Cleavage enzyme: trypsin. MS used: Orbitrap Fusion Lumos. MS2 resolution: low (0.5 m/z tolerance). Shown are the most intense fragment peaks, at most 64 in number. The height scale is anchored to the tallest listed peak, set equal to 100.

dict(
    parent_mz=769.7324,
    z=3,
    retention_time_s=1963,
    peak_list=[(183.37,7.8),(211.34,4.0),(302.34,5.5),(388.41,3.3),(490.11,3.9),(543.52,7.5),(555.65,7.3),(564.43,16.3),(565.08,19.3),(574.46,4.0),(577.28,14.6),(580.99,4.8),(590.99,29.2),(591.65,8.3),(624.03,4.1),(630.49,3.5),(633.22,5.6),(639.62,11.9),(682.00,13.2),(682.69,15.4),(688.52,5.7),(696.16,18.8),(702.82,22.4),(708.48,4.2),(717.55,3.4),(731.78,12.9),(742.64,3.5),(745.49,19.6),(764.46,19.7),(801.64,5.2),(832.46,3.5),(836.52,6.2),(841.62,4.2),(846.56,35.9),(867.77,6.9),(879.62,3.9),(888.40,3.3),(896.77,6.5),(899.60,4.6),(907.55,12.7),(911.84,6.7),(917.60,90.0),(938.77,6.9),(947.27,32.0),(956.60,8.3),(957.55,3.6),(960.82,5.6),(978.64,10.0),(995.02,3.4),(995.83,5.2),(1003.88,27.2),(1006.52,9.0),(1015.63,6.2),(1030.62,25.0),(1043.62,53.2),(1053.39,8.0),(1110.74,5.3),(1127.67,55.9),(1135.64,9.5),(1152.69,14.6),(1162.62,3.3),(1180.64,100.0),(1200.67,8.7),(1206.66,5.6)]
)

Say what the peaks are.
388.41 y4, 574.46 y5 +W, 745.49 y7 +GN, 846.56 y8 +T, 917.60 y9 +A, 1030.62 y10 +I, 1127.67 y11 +P, 564.43 y11++, 896.77 y16++, 947.27 y17++ +T, 1003.88 y18++ +L, 1053.39 y19++ +V, 702.82 y19+++, 302.34 b3 +SDV, 1043.62 b9, 1180.64 b10 +H, 590.99 b10++, 639.62 b11++ +P, 696.16 b12++ +I, 731.78 b13++ +A, 899.60 y9-H2O, 624.03 y12-H2O++, 1162.62 b10-H2O, 630.49 b11-H2O++, 1015.63 a9, 1152.69 a10

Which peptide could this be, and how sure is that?
SDVLTERLEHPIATGNWVGGR
Match confidence: firm

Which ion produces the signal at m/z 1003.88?
That's y18++ at m/z 1003.88, in other words the last 18 residues (LTERLEHPIATGNWVGGR), charge 2+.

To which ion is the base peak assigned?
The signal at m/z 1180.64 corresponds to b10, namely the first 10 residues (SDVLTERLEH), charge 1+.

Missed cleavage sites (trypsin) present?
1 found, after R7.

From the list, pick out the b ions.
b3, b9, b10, b11, b12 and b13.